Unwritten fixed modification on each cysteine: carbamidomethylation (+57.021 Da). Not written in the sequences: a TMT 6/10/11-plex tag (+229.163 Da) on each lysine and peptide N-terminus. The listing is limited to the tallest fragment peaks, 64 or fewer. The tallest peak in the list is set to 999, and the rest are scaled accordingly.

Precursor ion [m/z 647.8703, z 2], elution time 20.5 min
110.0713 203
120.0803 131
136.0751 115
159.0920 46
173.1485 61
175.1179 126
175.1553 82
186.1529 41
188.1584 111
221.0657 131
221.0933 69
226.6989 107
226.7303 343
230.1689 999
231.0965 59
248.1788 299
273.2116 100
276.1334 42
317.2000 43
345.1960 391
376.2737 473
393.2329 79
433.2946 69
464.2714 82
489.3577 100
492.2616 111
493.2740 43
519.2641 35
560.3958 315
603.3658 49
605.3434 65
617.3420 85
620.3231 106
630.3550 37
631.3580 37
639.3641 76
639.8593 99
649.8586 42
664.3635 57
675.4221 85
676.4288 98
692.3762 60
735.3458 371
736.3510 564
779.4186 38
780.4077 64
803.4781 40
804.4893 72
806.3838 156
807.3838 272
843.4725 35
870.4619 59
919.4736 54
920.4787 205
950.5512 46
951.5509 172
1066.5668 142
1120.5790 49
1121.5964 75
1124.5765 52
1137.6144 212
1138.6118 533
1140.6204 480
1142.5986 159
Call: DFQDAIK (high, 99%)
Calculated monoisotopic mass: 1293.7334 Da
Peak identities: [(376.2737, "y_1 +K"), (489.3577, "y_2 +I"), (560.3958, "y_3 +A"), (675.4221, "y_4 +D"), (803.4781, "y_5 +Q"), (950.5512, "y_6 +F"), (345.1960, "b_1 +D"), (492.2616, "b_2 +F"), (620.3231, "b_3 +Q"), (735.3458, "b_4 +D"), (806.3838, "b_5 +A"), (919.4736, "b_6 +I"), (393.2329, "y_5-H2O(2+)"), (317.2000, "a_1"), (464.2714, "a_2"), (639.3641, "parent-NH3(2+)"), (120.0803, "imm(F)"), (230.1689, "tag ion"), (639.8593, "parent-NH3(2+) isotope")]

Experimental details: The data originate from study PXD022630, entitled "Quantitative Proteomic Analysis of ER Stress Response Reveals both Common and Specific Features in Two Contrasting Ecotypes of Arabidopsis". This one is from Arabidopsis thaliana. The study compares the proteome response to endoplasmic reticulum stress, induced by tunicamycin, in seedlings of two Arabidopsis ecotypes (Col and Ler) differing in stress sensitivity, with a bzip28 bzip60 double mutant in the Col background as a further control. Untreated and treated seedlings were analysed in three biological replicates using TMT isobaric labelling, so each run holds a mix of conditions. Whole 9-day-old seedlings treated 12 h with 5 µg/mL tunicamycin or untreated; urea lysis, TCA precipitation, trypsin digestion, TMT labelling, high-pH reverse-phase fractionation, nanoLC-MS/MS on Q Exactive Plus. Recorded for this sample: material: whole seedlings. The digestion used trypsin. Precursors were fragmented using HCD.